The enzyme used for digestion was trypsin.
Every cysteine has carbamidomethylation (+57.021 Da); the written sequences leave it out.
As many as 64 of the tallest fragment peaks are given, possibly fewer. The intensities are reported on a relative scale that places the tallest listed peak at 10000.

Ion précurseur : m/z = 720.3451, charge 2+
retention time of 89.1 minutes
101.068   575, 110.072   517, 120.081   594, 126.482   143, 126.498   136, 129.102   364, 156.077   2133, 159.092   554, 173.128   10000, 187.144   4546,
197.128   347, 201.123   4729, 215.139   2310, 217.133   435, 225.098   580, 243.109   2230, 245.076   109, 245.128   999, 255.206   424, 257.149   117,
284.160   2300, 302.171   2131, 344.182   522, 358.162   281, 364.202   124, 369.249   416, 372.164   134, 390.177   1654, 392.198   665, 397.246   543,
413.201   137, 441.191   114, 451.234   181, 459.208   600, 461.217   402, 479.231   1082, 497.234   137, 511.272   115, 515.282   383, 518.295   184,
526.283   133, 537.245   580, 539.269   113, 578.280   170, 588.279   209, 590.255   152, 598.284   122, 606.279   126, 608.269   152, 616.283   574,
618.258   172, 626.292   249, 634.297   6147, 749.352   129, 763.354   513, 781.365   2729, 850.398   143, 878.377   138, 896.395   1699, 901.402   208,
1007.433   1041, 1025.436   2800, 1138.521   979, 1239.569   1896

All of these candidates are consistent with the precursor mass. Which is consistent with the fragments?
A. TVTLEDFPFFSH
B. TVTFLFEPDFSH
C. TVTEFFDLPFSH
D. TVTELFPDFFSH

A. b and y ions matched to peaks: 12 for A, 8 for B, 8 for C and 9 for D.

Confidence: 99%
Ions assigned: a2 173.128 | y5 634.297 | b2 201.123 | int TL-CO 187.144 | y8 1025.436 | y6 781.365 | int TL 215.139 | b3-H2O 284.160 | y2 243.109 | y1 156.077 | b3 302.171 | y10 1239.569 | y7 896.395 | y3 390.177 | int PFFS 479.231 | y8-H2O 1007.433 | int FP 245.128 | y9 1138.521 | int FPF 392.198 | int TLED 459.208 | F immonium 120.081 | y4 537.245 | y2-H2O 225.098 | y5-H2O 616.283 | b4-H2O 397.246 | int TLE 344.182 | H immonium 110.072 | y6-H2O 763.354 | int FP-CO 217.133 | int TL-H2O 197.128 | int LED 358.162 | y7-H2O 878.377 | y3-H2O 372.164 | b5-H2O 526.283 | int FPFF 539.269 | int ED 245.076